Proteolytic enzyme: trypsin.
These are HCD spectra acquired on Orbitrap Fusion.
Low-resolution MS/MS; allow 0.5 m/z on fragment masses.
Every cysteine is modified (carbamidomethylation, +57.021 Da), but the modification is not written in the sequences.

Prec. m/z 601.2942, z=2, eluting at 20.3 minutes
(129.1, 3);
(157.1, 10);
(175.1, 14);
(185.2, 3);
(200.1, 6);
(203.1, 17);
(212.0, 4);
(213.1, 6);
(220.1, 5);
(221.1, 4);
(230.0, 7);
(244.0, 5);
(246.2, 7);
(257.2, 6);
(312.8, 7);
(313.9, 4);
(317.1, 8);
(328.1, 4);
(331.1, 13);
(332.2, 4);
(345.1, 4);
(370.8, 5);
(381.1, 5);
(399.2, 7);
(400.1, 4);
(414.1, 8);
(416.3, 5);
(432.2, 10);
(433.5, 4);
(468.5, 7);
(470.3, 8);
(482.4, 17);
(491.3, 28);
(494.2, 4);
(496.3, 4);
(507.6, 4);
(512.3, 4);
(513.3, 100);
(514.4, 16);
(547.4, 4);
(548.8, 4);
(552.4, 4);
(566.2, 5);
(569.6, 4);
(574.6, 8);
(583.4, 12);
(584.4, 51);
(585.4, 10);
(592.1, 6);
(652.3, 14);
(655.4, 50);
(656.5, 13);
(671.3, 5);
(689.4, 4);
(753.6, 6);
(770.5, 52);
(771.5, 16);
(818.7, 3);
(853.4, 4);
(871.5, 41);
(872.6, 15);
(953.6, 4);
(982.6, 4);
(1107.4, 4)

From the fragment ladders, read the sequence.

The precursor ion (m/z 601.2942, charge 2+) has a neutral mass of 1200.574 Da.

y series, C-terminal end first, starting from the mass of water plus a proton (19.018):
y2 246.2: +227.2 = a gap that fits A + R, or K/Q + V, or L/I + N (order open)
y3 317.1: +70.9 = A
y4 416.3: +99.2 = V
y5 513.3: +97.0 = P
y6 584.4: +71.1 = A
y7 655.4: +71.0 = A
y8 770.5: +115.1 = D
y9 871.5: +101.0 = T
Delta mass, final y ion to intact peptide (MH+): 330.1 = residues not identified by this step

b series (read from the N-terminus; start 1.007, a proton):
b2 203.1: +202.1 = a gap that fits A + M, or D + S, or T + T (order open)
b3 331.1: +128.0 = K/Q
b4 432.2: +101.1 = T
b ion 689.4: +257.2 = a gap that fits A + W, or C(+57.02) + P, or E + K/Q, or R + T (order open)

These singly charged ions give only part of the sequence: [202.1 Da](K/Q)TDAAPVA[227.2 Da].

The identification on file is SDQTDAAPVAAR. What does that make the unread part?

202.1: SD, 202.059 by calculation
227.2: AR, 227.138 by calculation
The peptide's calculated mass is 1200.573 Da.

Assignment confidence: 0.99
Peak identities:
246.2  y2
317.1  y3
416.3  y4
513.3  y5
584.4  y6
655.4  y7
770.5  y8
871.5  y9
203.1  b2
331.1  b3
432.2  b4
689.4  b7
157.1  y1-H2O
399.2  y4-NH3
496.3  y5-NH3
853.4  y9-H2O
491.3  y10-H2O²⁺
185.2  b2-H2O
414.1  b4-H2O
671.3  b7-H2O
175.1  y1 or a2
514.4  y5 iso1
585.4  y6 iso1
656.5  y7 iso1
771.5  y8 iso1
872.6  y9 iso1